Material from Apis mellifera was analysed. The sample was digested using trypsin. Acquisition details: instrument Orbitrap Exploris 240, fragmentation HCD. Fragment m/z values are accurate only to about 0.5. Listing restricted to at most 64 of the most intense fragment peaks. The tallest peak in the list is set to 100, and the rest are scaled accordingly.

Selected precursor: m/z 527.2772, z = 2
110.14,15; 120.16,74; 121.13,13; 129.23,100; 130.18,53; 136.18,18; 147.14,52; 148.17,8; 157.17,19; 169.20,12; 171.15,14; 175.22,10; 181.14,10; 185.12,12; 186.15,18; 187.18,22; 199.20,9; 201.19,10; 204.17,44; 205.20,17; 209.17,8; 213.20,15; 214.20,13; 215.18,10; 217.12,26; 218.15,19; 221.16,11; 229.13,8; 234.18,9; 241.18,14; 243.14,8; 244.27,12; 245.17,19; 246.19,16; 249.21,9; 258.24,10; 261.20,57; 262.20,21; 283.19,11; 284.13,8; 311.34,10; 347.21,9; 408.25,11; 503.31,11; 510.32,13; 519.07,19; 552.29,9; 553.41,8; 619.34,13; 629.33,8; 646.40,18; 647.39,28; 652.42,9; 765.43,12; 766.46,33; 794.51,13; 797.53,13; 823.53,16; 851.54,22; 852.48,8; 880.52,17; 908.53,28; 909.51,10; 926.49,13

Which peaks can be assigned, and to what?
129.23 a1, 120.16 Imm-F, 261.20 y3, 147.14 y1, 204.17 y2, 187.18 y2-NH3, 186.15 y2-H2O, 646.40 b6, 241.18 b2-NH3, 408.25 y4, 258.24 b2, 552.29 y6, 243.14 y3-H2O, 629.33 b6-NH3

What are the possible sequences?
RTPFGSFGGK [0.99]

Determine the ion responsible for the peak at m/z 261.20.
It is y3 at m/z 261.20: the last 3 residues (GGK), charge 1+.

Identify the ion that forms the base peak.
The peak at m/z 129.23 comes from a1, that is, the first residue (R), charge 1+, minus CO.

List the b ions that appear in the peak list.
b2 and b6.

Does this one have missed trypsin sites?
1; cleavage was missed after R1.